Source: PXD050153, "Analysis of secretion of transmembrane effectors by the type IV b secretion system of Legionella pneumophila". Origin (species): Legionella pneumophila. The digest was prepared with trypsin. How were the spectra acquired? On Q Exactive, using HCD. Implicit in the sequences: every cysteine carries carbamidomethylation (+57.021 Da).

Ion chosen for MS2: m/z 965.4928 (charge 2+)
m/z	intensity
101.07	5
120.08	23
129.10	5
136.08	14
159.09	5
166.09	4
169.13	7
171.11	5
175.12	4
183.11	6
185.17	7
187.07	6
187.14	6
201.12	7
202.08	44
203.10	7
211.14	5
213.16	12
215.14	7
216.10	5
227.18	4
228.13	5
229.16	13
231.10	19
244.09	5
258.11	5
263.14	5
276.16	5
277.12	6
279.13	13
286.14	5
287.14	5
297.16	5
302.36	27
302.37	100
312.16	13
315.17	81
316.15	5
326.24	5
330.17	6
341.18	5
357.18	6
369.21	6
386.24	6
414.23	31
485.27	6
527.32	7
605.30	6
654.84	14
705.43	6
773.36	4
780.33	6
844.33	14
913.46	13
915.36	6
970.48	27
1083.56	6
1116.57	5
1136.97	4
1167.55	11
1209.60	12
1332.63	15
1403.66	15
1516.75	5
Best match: SNLVLAGGTDAM(+15.99)SHAPLLF
Estimated confidence: 90%
Other possibilities: none found
PTMs: oxidation on M12; Intensity explained: 35%; Bonds covered: 6 of 18; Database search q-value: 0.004; Precursor neutral mass: 1928.971 Da; Peptide ends: one end was not made by the enzyme
Labelled peaks: 166.09 [y1+], 1332.63 [y13+], 1403.66 [y14+], 1516.75 [y15+], 202.08 [b2+], 315.17 [b3+], 414.23 [b4+], 527.32 [b5+], 913.46 [y8-H2O+], 297.16 [b3-H2O+], 386.24 [a4+], 216.10 [int(GGT)], 287.14 [int(AGGT)], 326.24 [int(LVL)], 120.08 [imm(F)]